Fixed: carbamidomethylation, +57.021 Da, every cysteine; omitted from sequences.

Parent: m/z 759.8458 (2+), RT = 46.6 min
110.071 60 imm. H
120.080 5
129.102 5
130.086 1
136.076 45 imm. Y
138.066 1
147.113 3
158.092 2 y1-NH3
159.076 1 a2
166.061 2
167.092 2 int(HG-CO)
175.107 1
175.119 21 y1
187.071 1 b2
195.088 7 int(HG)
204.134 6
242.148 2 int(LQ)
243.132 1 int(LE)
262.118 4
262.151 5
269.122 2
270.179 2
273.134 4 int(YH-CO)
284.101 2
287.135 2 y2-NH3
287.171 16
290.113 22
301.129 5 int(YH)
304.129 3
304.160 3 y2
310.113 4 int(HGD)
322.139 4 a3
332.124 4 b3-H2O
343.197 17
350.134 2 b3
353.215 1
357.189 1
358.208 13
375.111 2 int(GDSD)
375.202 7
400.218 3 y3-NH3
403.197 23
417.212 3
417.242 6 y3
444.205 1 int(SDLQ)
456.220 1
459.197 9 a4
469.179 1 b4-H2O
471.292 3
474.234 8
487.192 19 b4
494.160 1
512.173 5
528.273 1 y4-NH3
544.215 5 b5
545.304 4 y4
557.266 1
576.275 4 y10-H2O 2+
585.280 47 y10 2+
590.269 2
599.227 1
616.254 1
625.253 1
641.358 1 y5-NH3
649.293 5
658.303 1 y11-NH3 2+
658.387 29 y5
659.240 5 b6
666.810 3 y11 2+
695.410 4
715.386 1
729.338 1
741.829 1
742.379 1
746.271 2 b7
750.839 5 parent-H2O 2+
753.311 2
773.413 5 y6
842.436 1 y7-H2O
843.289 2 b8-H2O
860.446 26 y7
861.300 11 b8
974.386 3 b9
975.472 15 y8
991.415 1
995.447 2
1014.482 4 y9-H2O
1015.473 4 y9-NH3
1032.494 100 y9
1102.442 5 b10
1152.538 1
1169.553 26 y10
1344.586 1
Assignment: [+42.0106]-GSYHGDSDLQLER
ID confidence: high
Modified residues: acetylation on the N-terminus
Formula: C63H95N19O25
Calculated monoisotopic mass: 1517.6746 Da
Share of listed intensity explained: 73%
Cleavages seen: 11 of 12
Observed mass: 1517.677 Da
Order not shown by the fragments: G1-S2

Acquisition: In terms of species, the sample is from Homo sapiens. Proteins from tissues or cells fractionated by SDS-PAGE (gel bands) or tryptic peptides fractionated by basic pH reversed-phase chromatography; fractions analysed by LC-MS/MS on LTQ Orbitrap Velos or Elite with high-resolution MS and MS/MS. Experimental condition: clinical group: histologically normal; time: adult; material: frontal cortex; extract: basic reversed-phase peptide fractionation; method: basic reversed-phase fractionation, LTQ Orbitrap Elite; fraction: 14. Fragmentation mode: HCD.